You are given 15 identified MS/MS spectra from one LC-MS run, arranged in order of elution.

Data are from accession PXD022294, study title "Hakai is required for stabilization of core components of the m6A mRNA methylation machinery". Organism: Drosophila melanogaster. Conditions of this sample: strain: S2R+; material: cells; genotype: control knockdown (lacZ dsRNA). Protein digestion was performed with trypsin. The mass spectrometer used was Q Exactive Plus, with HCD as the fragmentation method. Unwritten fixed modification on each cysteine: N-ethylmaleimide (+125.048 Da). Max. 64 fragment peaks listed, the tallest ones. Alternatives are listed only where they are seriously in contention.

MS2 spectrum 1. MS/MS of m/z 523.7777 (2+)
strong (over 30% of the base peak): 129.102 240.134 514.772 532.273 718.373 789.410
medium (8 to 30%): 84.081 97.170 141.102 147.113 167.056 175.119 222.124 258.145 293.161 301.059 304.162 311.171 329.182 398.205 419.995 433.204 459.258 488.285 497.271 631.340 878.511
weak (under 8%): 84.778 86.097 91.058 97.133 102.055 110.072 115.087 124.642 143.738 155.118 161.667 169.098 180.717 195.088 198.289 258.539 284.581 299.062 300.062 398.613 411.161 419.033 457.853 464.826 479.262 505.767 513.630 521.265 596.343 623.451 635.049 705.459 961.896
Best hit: EKASVVEER
Confidence: 99%
Calculated monoisotopic mass: 1045.5404 Da; Matched intensity: 60%; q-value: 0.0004
Peak annotations:
84.081  Imm-K-NH3
102.055  a_1
175.119  y_1
240.134  b_2-H2O
258.145  b_2
304.162  y_2
311.171  b_3-H2O
329.182  b_3
398.205  b_4-H2O
433.204  y_3
459.258  y_8 2+
497.271  b_5-H2O
514.772  precursor-H2O 2+
532.273  y_4
596.343  b_6-H2O
631.340  y_5
718.373  y_6
789.410  y_7

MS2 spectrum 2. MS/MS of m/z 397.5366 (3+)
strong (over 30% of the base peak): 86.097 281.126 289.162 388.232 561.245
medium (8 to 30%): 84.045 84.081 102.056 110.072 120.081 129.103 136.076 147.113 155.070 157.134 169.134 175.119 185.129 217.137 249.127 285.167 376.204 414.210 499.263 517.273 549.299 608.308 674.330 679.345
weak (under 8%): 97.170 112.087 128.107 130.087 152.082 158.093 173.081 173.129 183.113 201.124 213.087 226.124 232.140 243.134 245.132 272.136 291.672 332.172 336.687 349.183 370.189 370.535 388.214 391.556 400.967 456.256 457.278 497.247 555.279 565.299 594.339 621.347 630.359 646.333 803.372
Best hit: RGAEM(ox)LEVGGR
Confidence: 99%
Calculated monoisotopic mass: 1189.5874 Da; Matched intensity: 57%; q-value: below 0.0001
Peak annotations:
84.045  Imm-E-H2O
86.097  Imm-L/I
102.056  Imm-E
112.087  Imm-R-NH3
158.093  y_1-NH3
175.119  y_1
232.140  y_2
243.134  internal LE
272.136  y_3-NH3
281.126  b_5 2+
285.167  b_3
289.162  y_3
376.204  precursor-CH4SO 3+
388.232  y_4
414.210  b_4
497.247  b_5-CH4SO
499.263  y_5-H2O
517.273  y_5
561.245  b_5
630.359  y_6
646.333  a_6
674.330  b_6
803.372  b_7

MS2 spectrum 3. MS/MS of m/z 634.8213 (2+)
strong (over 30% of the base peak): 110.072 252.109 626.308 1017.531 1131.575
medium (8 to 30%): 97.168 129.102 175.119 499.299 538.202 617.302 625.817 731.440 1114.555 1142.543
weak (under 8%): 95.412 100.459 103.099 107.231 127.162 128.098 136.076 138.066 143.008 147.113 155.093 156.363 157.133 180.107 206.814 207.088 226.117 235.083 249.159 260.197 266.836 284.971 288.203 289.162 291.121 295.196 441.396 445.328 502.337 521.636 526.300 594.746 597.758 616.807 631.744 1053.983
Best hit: HNGNDQTTLLR
Confidence: 99%
Calculated monoisotopic mass: 1267.6269 Da; Matched intensity: 66%; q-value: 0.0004
Peak annotations:
110.072  Imm-H
175.119  y_1
235.083  b_2-NH3
252.109  b_2
288.203  y_2
291.121  b_3-H2O
502.337  y_4
538.202  b_5
625.817  precursor-H2O 2+
626.308  precursor-NH3 2+
731.440  y_6
1017.531  y_9
1114.555  y_10-NH3
1131.575  y_10

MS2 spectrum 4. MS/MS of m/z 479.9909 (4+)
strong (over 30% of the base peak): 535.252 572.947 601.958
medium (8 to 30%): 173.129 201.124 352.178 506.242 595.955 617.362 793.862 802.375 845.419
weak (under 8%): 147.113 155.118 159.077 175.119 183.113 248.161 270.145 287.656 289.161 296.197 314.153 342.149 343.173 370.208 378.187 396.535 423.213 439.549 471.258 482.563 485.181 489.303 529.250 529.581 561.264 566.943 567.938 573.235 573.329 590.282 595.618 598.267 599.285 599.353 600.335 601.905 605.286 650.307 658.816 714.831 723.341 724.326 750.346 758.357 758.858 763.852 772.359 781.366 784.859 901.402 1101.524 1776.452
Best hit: LSLSAEEQAREERENR
Confidence: 99%
Calculated monoisotopic mass: 1915.9348 Da; Matched intensity: 77%; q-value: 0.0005
Peak annotations:
159.077  internal SA
173.129  a_2
175.119  y_1
183.113  b_2-H2O
201.124  b_2
287.656  y_4 2+
289.161  y_2
296.197  b_3-H2O
343.173  y_5-H2O 2+
352.178  y_5 2+
396.535  y_9 3+
439.549  y_10 3+
482.563  y_11 3+
506.242  y_12 3+
535.252  y_13 3+
572.947  y_14 3+
599.285  b_11-NH3 2+
601.958  y_15 3+
650.307  y_10-NH3 2+
658.816  y_10 2+
714.831  y_11-NH3 2+
723.341  y_11 2+
750.346  y_12-NH3 2+
758.858  y_12 2+
793.862  y_13-NH3 2+
802.375  y_13 2+

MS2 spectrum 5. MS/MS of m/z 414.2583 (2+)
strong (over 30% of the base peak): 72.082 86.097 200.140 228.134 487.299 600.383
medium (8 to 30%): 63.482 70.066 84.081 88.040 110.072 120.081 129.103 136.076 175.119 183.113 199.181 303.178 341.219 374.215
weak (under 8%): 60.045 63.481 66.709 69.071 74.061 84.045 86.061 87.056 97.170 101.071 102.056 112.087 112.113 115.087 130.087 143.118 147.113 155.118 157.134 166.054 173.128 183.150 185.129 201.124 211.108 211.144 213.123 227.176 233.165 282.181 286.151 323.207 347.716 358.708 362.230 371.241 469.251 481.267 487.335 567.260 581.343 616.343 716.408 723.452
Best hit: NLILAGAR
Confidence: 99%
Calculated monoisotopic mass: 826.5025 Da; Matched intensity: 57%; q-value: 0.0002
Peak annotations:
86.097  Imm-L/I
87.056  a_1
112.087  Imm-R-NH3
157.134  internal LA-CO
175.119  y_1
185.129  internal LA
199.181  internal LI-CO
200.140  a_2
211.108  b_2-NH3
227.176  internal LI
228.134  b_2
286.151  y_3-NH3
303.178  y_3
323.207  b_3-H2O
341.219  b_3
374.215  y_4
487.299  y_5
600.383  y_6

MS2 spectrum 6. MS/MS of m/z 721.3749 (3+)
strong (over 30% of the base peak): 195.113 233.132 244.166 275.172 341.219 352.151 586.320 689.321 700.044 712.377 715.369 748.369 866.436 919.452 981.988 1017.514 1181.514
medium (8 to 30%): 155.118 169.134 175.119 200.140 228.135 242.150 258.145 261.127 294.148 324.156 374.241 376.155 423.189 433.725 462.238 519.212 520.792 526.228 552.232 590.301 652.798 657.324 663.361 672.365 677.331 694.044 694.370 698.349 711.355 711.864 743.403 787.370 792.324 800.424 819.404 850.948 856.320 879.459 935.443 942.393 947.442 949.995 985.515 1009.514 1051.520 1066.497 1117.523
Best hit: KAAEELREITTTAANTPAM(ox)K
Confidence: 90%
Calculated monoisotopic mass: 2161.1049 Da; Matched intensity: 27%; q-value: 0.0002
Peak annotations:
200.140  b_2
294.148  y_2
462.238  y_4
520.792  b_9 2+
663.361  b_12-H2O 2+
672.365  b_12 2+
677.331  y_6
700.044  precursor-CH4SO 3+
715.369  precursor-H2O 3+
743.403  b_14 2+
748.369  y_7
800.424  b_15 2+
819.404  y_8
850.948  b_16 2+
949.995  y_18-CH4SO 2+
981.988  y_18 2+
985.515  y_19-CH4SO 2+
1017.514  y_19 2+
Probable second peptide in the scan: M(ox)IDM(ox)GFEPDVQK, 2+, precursor 721.32. Ions: b_2 261.127, y_2 275.172, y_3 374.241, b_3 376.155, y_5 586.320, b_7 856.320, y_8 919.452, y_9 1066.497, y_10 1181.514

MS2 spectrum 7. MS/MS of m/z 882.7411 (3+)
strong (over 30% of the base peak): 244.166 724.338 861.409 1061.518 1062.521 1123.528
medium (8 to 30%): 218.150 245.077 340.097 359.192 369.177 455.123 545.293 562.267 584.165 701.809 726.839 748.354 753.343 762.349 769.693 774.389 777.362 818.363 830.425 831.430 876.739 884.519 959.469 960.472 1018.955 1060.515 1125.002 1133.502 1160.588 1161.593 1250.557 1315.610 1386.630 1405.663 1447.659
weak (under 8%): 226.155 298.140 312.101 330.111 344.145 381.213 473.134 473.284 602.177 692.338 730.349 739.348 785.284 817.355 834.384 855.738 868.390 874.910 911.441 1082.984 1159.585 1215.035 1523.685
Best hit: (pyro)-QLDETANRLM(ox)QSHPDTAEQTYAK
Confidence: 90%
Calculated monoisotopic mass: 2645.2028 Da; Matched intensity: 33%; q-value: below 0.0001
Peak annotations:
218.150  y_2
381.213  y_3
562.267  y_10 2+
753.343  b_13-H2O 2+
762.349  b_13 2+
769.693  y_20 3+
861.409  precursor-CH4SO 3+
868.390  b_15 2+
876.739  precursor-H2O 3+
911.441  y_8
1018.955  b_18 2+
1082.984  b_19 2+
1123.528  y_10
1125.002  b_20-NH3 2+
1133.502  b_20 2+
1215.035  b_21 2+
1250.557  b_22 2+
1386.630  b_12
1523.685  b_13

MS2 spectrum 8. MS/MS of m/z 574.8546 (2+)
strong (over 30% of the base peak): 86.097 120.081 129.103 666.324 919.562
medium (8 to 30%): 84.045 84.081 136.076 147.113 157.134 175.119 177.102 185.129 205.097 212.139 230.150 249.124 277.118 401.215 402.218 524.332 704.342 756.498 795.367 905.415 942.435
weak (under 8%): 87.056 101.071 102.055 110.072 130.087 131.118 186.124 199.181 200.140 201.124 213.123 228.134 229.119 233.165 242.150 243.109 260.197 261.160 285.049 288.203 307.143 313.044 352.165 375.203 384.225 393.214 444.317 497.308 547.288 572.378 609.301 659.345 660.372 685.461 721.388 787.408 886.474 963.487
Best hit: TKYALQAIIK
Confidence: 99%
Calculated monoisotopic mass: 1147.6965 Da; Matched intensity: 49%; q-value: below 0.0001
Peak annotations:
84.045  Imm-Q-NH3
84.081  Imm-K-NH3
86.097  Imm-L/I
101.071  Imm-Q
129.103  y_1-H2O
130.087  y_1-NH3
136.076  Imm-Y
147.113  y_1
212.139  b_2-H2O
213.123  b_2-NH3
230.150  b_2
260.197  y_2
375.203  b_3-H2O
384.225  internal ALQA
393.214  b_3
444.317  y_4
524.332  y_9 2+
572.378  y_5
685.461  y_6
756.498  y_7
919.562  y_8

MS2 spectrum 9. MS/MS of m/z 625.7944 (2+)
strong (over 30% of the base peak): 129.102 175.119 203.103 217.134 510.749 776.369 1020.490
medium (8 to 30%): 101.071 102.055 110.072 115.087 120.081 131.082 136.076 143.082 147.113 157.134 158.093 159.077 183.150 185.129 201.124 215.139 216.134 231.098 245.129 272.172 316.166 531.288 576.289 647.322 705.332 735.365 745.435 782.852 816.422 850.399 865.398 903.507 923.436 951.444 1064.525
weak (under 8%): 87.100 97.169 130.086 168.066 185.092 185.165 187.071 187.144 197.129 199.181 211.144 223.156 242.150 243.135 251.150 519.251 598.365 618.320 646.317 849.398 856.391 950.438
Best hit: TEPFAEWQSR
Confidence: 99%
Calculated monoisotopic mass: 1249.5728 Da; Matched intensity: 40%; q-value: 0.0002
Peak annotations:
101.071  Imm-Q
102.055  Imm-E
120.081  Imm-F
158.093  y_1-NH3
175.119  y_1
203.103  a_2
231.098  b_2
316.166  internal PFA
510.749  y_8 2+
576.289  y_4
705.332  y_5
776.369  y_6
923.436  y_7
1020.490  y_8

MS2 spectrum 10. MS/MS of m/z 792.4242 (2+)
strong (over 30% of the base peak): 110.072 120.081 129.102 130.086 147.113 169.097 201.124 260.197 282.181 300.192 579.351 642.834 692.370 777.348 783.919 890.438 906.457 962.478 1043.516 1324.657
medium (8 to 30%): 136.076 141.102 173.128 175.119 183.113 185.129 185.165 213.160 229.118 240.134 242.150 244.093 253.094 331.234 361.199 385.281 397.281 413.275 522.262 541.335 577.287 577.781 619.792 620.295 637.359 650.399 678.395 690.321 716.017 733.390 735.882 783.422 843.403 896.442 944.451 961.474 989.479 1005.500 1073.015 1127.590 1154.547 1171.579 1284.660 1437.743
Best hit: LSVLQHDPDTFALK
Confidence: 98%
Calculated monoisotopic mass: 1582.8355 Da; Matched intensity: 70%; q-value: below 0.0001
Peak annotations:
110.072  Imm-H
120.081  Imm-F
129.102  y_1-H2O
130.086  y_1-NH3
147.113  y_1
173.128  a_2
183.113  b_2-H2O
185.129  internal AL
185.165  internal VL-CO
201.124  b_2
213.160  internal VL
242.150  internal LQ
253.094  internal HD
260.197  y_2
282.181  b_3-H2O
300.192  b_3
331.234  y_3
385.281  a_4
413.275  b_4
522.262  y_9 2+
541.335  b_5
577.287  y_10-H2O 2+
577.781  y_10-NH3 2+
579.351  y_5
642.834  y_11 2+
650.399  a_6
678.395  b_6
692.370  y_12 2+
735.882  y_13 2+
783.422  precursor-H2O 2+
783.919  precursor-NH3 2+
906.457  y_8
1005.500  b_9
1043.516  y_9
1154.547  y_10-NH3
1171.579  y_10
1284.660  y_11
1324.657  b_12
1437.743  b_13

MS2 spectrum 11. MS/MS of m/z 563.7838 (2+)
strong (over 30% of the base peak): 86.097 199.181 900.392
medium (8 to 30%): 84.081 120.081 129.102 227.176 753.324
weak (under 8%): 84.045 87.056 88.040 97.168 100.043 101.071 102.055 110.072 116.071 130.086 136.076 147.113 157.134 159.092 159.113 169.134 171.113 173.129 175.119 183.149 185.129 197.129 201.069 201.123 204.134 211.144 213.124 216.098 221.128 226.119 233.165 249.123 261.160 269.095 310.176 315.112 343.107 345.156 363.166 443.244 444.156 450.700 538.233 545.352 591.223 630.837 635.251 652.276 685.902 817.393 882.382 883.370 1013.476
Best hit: LIFTNCYK
Confidence: 99%
Calculated monoisotopic mass: 1125.5529 Da; Matched intensity: 86%; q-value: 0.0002
Peak annotations:
84.081  Imm-K-NH3
86.097  Imm-L/I
87.056  Imm-N
120.081  Imm-F
129.102  y_1-H2O
130.086  y_1-NH3
136.076  Imm-Y
147.113  y_1
199.181  a_2
216.098  internal TN
221.128  internal FT-CO
227.176  b_2
233.165  internal IF-CO
249.123  internal FT
261.160  internal IF
310.176  y_2
315.112  internal NC-CO
343.107  internal NC
345.156  internal FTN-H2O
363.166  internal FTN
444.156  internal TNC
450.700  y_6 2+
538.233  y_3
591.223  internal FTNC
635.251  y_4-NH3
652.276  y_4
753.324  y_5
817.393  b_6
882.382  y_6-H2O
883.370  y_6-NH3
900.392  y_6
1013.476  y_7

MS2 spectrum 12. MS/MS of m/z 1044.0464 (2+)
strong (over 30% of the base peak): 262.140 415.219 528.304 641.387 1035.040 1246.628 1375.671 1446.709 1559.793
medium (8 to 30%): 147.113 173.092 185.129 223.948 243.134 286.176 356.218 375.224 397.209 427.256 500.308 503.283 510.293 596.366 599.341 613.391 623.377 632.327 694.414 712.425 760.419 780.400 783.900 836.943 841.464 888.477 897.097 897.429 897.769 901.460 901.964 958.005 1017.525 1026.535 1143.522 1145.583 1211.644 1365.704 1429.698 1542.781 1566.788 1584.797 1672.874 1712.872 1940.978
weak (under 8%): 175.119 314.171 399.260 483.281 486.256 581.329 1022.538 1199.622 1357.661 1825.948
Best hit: TALELLAETQEQKEQLDK
Confidence: 99%
Calculated monoisotopic mass: 2086.0794 Da; Matched intensity: 83%; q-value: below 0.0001
Peak annotations:
147.113  y_1
173.092  b_2
185.129  internal AL
243.134  internal LE
262.140  y_2
286.176  b_3
314.171  internal ALE
356.218  internal LEL
375.224  y_3
397.209  b_4-H2O
415.219  b_4
427.256  internal ALEL
486.256  y_4-NH3
500.308  a_5
503.283  y_4
510.293  b_5-H2O
528.304  b_5
613.391  a_6
623.377  b_6-H2O
632.327  y_5
641.387  b_6
694.414  b_7-H2O
712.425  b_7
760.419  y_6
780.400  y_13 2+
783.900  b_14-H2O 2+
836.943  y_14 2+
841.464  b_8
888.477  y_7
901.460  y_15 2+
901.964  y_15 2+ isotope
958.005  y_16 2+
1017.525  y_8
1035.040  precursor-H2O 2+
1145.583  y_9
1199.622  b_11
1246.628  y_10
1357.661  y_11-H2O
1375.671  y_11
1446.709  y_12
1559.793  y_13
1566.788  b_14-H2O
1672.874  y_14
1712.872  b_15
1825.948  b_16
1940.978  b_17

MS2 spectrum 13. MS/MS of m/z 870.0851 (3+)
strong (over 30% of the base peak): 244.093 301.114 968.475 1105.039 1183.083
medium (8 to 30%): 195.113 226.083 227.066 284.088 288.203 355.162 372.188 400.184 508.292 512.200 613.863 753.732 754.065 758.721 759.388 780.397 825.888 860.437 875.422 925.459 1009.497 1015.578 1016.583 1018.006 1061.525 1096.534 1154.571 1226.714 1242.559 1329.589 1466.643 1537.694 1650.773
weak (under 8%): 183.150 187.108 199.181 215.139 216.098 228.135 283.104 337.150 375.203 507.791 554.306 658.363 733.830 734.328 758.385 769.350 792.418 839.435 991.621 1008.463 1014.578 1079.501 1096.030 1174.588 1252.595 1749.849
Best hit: DQGVSSVSVVLAHSYACPEHELR
Confidence: 99%
Calculated monoisotopic mass: 2607.2388 Da; Matched intensity: 71%; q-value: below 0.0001
Peak annotations:
187.108  internal VS
216.098  a_2
226.083  b_2-H2O
227.066  b_2-NH3
244.093  b_2
283.104  b_3-H2O
284.088  b_3-NH3
288.203  y_2
301.114  b_3
372.188  a_4
400.184  b_4
554.306  y_4
733.830  y_11 2+
734.328  y_11 2+ isotope
769.350  y_12 2+
780.397  y_6
825.888  y_13 2+
875.422  y_14 2+
968.475  y_16 2+
1008.463  y_7
1009.497  y_17-NH3 2+
1018.006  y_17 2+
1061.525  y_18 2+
1079.501  y_8
1096.030  y_19-H2O 2+
1096.534  y_19-NH3 2+
1105.039  y_19 2+
1154.571  y_20 2+
1183.083  y_21 2+
1242.559  y_9
1329.589  y_10
1466.643  y_11
1537.694  y_12
1650.773  y_13
1749.849  y_14

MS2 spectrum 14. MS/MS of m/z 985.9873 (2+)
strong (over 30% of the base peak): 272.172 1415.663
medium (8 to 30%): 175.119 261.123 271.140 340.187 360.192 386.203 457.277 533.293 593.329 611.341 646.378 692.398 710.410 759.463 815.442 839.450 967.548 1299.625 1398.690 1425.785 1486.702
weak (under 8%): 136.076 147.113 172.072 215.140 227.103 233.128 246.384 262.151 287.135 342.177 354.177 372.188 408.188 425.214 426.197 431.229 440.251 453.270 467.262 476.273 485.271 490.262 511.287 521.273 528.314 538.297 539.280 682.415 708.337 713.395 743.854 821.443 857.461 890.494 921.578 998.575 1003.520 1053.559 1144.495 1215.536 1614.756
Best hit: LTNGVAPCSSTPAIFDPR
Confidence: 90%
Calculated monoisotopic mass: 1969.9568 Da; Matched intensity: 45%; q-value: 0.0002
Peak annotations:
172.072  internal NG
175.119  y_1
215.140  b_2
271.140  internal NGV
272.172  y_2
342.177  internal NGVA
372.188  internal TNGV
386.203  b_4
457.277  a_5
467.262  b_5-H2O
485.271  b_5
538.297  b_6-H2O
539.280  b_6-NH3
708.337  y_12 2+
743.854  y_13 2+
815.442  y_7
1003.520  y_9
1415.663  y_12
1486.702  y_13

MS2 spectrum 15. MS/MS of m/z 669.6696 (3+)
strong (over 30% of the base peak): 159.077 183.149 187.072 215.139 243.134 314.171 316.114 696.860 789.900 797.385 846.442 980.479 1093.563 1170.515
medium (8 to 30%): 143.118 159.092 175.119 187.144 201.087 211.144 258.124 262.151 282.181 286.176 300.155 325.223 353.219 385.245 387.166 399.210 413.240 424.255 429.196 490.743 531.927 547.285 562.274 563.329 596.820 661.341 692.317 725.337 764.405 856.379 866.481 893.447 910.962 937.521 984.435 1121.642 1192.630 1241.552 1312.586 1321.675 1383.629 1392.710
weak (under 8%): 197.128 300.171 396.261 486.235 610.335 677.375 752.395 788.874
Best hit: DAELWAEVLSESNPYKR
Confidence: 90%
Calculated monoisotopic mass: 2005.9745 Da; Matched intensity: 64%; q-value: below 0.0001
Peak annotations:
159.077  a_2
159.092  Imm-W
175.119  y_1
187.072  b_2
201.087  internal AE
215.139  internal EL-CO
243.134  internal EL
258.124  internal WA
300.155  internal AEV
300.171  internal LW
314.171  internal AEL
316.114  b_3
387.166  internal WAE
413.240  internal AEVL
429.196  b_4
486.235  internal WAEV
490.743  y_8 2+
547.285  y_9 2+
563.329  y_4
596.820  y_10 2+
661.341  y_11 2+
677.375  y_5
696.860  y_12 2+
764.405  y_6
789.900  y_13 2+
846.442  y_14 2+
893.447  y_7
910.962  y_15 2+
980.479  y_8
1093.563  y_9
1192.630  y_10
1321.675  y_11
1392.710  y_12